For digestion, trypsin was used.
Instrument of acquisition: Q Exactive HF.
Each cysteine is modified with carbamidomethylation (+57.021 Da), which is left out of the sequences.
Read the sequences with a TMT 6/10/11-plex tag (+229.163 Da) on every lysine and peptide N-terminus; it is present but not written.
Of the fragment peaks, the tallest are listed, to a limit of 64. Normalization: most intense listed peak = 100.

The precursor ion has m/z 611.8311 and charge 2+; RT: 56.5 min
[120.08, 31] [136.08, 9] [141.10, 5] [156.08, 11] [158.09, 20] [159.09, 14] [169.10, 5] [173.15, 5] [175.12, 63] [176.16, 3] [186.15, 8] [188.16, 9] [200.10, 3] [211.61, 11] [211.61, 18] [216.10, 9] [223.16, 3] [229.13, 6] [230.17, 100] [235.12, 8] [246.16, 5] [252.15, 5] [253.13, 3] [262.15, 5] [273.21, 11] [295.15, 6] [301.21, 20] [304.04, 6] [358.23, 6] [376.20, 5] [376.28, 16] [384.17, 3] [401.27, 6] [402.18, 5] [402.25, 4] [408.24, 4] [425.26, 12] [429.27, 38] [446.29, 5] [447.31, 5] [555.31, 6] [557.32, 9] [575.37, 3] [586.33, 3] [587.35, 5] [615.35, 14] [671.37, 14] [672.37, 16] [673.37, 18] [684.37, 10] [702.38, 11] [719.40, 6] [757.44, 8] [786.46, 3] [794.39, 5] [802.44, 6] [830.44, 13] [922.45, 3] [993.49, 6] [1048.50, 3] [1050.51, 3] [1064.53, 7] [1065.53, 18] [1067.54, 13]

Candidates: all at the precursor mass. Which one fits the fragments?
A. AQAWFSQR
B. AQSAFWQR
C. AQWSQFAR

The answer is C. For the b and y ions, the match counts are 5 for A, 5 for B and 9 for C.

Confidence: very strong, 99%
Peak assignments:
  120.08 imm F
  158.09 y1-NH3
  159.09 imm W
  175.12 y1
  229.13 y2-NH3
  230.17 whole tag
  246.16 y2
  273.21 a1
  301.21 b1
  376.20 y3-NH3
  384.17 int. QWS-H2O
  401.27 a2
  402.18 int. QWS
  429.27 b2
  587.35 a3
  615.35 b3
  684.37 b4-H2O
  702.38 b4
  794.39 y6
  802.44 a5
  830.44 b5
  922.45 y7